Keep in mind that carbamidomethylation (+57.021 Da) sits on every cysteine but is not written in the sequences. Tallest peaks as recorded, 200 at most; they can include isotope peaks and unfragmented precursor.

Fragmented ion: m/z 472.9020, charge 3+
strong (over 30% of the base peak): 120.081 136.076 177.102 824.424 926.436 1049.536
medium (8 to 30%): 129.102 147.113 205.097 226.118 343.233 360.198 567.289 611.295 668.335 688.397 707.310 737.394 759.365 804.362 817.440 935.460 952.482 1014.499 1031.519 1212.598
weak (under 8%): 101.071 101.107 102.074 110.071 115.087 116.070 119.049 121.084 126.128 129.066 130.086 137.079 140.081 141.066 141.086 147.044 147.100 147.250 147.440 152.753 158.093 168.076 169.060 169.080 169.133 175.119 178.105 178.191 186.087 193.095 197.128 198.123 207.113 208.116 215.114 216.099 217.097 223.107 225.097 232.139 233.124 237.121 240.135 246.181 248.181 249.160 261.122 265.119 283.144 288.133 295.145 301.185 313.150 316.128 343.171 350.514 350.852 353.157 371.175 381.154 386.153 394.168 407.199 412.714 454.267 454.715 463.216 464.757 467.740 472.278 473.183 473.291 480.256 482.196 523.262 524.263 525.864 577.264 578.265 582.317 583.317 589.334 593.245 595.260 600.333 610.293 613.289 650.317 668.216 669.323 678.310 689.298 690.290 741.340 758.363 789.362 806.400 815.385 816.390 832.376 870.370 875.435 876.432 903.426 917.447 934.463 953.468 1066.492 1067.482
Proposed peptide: GFYPQSHQEPVK (0.99)
Mods: none
Theoretical neutral mass: 1415.6834 Da
Explained intensity: 64%
Cleavages seen: 9 of 11
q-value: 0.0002
Assigned peaks: 147.113 (y1), 246.181 (y2), 343.233 (y3), 600.333 (y5), 737.394 (y6), 824.424 (y7), 412.714 (y7 2+), 952.482 (y8), 1049.536 (y9), 350.514 (y9 3+), 1212.598 (y10), 205.097 (b2), 129.102 (y1-H2O), 130.086 (y1-NH3), 454.267 (y4-H2O), 582.317 (y5-H2O), 360.198 (y6-H2O 2+), 934.463 (y8-H2O), 935.460 (y8-NH3), 467.740 (y8-H2O 2+), 1031.519 (y9-H2O), 177.102 (a2), 169.133 (internal PV-CO), 197.128 (internal PV), 198.123 (internal PQ-CO), 216.099 (internal QS), 225.097 (internal SH), 226.118 (internal PQ), 261.122 (internal YP), 313.150 (internal PQS), 353.157 (internal QSH), 482.196 (internal SHQE), 578.265 (internal PQSHQ), 707.310 (internal PQSHQE), 101.071 (Q immonium), 101.107 (K immonium), 110.071 (H immonium), 120.081 (F immonium), 136.076 (Y immonium), 102.074 (Q immonium isotope), 121.084 (F immonium isotope), 137.079 (Y immonium isotope), 178.105 (a2 isotope)

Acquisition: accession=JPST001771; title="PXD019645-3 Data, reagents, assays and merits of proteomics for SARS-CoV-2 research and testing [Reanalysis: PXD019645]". Conditions of this sample: material: cells. Protein digestion was performed with trypsin. Instrument used: Orbitrap Fusion Lumos.